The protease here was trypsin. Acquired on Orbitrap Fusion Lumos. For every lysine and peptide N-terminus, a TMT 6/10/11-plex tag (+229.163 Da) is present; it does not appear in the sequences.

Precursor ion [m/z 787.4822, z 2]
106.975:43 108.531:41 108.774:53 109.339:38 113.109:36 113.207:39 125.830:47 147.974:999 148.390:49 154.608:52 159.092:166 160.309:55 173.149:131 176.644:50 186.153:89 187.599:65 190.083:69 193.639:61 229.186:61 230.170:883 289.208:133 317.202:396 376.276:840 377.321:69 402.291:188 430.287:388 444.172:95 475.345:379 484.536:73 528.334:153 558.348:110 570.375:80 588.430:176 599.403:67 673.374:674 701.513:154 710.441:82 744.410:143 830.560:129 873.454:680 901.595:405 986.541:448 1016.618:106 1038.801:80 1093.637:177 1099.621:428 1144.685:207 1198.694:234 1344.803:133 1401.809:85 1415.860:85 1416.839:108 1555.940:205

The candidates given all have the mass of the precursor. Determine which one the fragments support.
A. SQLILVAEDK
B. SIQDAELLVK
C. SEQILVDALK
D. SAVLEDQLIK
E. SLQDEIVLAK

Final answer: B, SIQDAELLVK. b and y ions with a match: 5 for A, 17 for B, 3 for C, 3 for D and 9 for E.

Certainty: near certain, 99%
Peak annotations: 230.170 (cleaved tag) | 289.208 (a(1)) | 317.202 (b(1)) | 376.276 (y(1)) | 402.291 (a(2)) | 430.287 (b(2)) | 444.172 (int(QDAE)) | 475.345 (y(2)) | 558.348 (b(3)) | 588.430 (y(3)) | 673.374 (b(4)) | 701.513 (y(4)) | 744.410 (b(5)) | 830.560 (y(5)) | 873.454 (b(6)) | 901.595 (y(6)) | 986.541 (b(7)) | 1016.618 (y(7)) | 1099.621 (b(8)) | 1144.685 (y(8)) | 1198.694 (b(9))